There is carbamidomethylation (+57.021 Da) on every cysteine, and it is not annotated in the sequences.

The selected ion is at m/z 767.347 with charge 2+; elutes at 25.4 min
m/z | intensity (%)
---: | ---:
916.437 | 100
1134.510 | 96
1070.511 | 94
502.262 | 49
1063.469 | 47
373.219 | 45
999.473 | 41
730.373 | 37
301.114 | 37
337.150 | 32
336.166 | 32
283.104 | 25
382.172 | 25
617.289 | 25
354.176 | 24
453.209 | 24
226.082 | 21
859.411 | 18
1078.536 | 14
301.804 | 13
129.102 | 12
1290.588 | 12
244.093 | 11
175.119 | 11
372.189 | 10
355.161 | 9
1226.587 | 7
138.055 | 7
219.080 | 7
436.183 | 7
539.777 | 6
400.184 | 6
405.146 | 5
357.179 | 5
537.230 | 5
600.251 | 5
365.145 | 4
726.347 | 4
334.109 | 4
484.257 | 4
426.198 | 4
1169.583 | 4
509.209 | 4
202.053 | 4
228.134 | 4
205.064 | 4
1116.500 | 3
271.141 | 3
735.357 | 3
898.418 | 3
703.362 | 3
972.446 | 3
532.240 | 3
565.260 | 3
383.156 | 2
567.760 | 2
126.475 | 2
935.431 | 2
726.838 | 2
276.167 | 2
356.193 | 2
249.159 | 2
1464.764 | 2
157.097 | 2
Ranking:
1. ENGVAM(ox)GELDEPTR (confidence 0.99)
Mods: oxidation on M6 | Chemical formula: C61H100N18O26S | Monoisotopic mass: 1532.6777 Da | Explained intensity: 80% | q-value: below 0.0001 | Source protein: Pre-mRNA-processing factor 39 (SMACR_04574, A0A8S9A5R6) | Protein positions: 548-561 | Organism: Sordaria macrospora | Residues whose order the peaks leave open: E1-N2
Interpreted peaks: {"129.102": "int. GV-28", "157.097": "int. GV", "175.119": "y1", "205.064": "int. M(ox)G", "219.080": "int. AM(ox)", "226.082": "b2-18", "228.134": "int. GVA", "244.093": "b2", "271.141": "int. NGV", "276.167": "y2", "283.104": "b3-18", "301.114": "b3", "334.109": "int. M(ox)GE", "356.193": "y3-17", "372.189": "a4", "373.219": "y3", "382.172": "b4-18", "383.156": "b4-17", "400.184": "b4", "405.146": "int. AM(ox)GE", "453.209": "b5-18", "484.257": "y4-18", "502.262": "y4", "532.240": "y9^2+", "567.760": "y10^2+", "600.251": "b6-18", "617.289": "y5", "730.373": "y6", "859.411": "y7", "916.437": "y8", "999.473": "y9-64", "1063.469": "y9", "1070.511": "y10-64", "1116.500": "y10-18", "1134.510": "y10", "1169.583": "y11-64", "1290.588": "y12"}

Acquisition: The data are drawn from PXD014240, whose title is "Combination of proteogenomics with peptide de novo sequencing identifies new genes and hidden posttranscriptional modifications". Taxonomy: Sordaria macrospora. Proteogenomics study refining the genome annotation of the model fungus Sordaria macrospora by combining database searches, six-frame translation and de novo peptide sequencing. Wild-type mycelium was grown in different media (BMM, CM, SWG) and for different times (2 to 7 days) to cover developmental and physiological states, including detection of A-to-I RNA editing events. Sample details: strain: R19027 (wild type); genotype: wild type; genome: PRJNA391581; material: mycelium; time: 7 days; medium: BMM liquid medium; method: trypsin digestion, pH 8. The protease used was trypsin.